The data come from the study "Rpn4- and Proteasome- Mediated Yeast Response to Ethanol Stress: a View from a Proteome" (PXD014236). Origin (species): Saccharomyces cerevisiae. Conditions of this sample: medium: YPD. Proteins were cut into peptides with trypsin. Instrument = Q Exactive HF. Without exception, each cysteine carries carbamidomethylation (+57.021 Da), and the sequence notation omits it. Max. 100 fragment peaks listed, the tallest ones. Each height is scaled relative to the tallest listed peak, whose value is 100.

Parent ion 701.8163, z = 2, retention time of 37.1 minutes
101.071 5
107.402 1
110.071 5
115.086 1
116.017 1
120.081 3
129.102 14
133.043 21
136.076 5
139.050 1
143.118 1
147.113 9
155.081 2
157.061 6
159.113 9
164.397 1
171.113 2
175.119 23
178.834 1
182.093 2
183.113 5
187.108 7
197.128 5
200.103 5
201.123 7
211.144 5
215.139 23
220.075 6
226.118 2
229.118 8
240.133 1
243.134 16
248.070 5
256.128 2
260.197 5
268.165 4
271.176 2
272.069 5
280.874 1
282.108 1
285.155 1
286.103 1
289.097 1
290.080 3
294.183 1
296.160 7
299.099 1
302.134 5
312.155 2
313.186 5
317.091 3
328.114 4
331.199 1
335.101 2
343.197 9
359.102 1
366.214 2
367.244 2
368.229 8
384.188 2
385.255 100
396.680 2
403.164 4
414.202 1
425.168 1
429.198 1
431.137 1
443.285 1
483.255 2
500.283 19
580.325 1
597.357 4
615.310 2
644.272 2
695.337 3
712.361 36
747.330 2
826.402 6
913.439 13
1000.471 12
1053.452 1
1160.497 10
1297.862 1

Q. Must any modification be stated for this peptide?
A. No reportable modification.

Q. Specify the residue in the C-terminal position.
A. Arginine (R)

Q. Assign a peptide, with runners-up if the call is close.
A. IECSSNPDDPIR
Certainty: 99%

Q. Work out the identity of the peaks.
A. immonium C(cam) 133.043; y1 175.119; int(PI) 211.144; a2 215.139; int(CS-CO) 220.075; b2 243.134; int(CS) 248.070; y2-NH3 271.176; int(EC-H2O) 272.069; int(EC) 290.080; int(CSS-H2O) 317.091; int(PDD) 328.114; int(CSS) 335.101; y3-H2O 367.244; y3-NH3 368.229; y3 385.255; b3 403.164; int(PDDP) 425.168; y4-NH3 483.255; y4 500.283; y5 615.310; y6-NH3 695.337; y6 712.361; y7 826.402; y8 913.439; y9 1000.471; y10 1160.497

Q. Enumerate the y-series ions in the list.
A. y1, y3, y4, y5, y6, y7, y8, y9 and y10.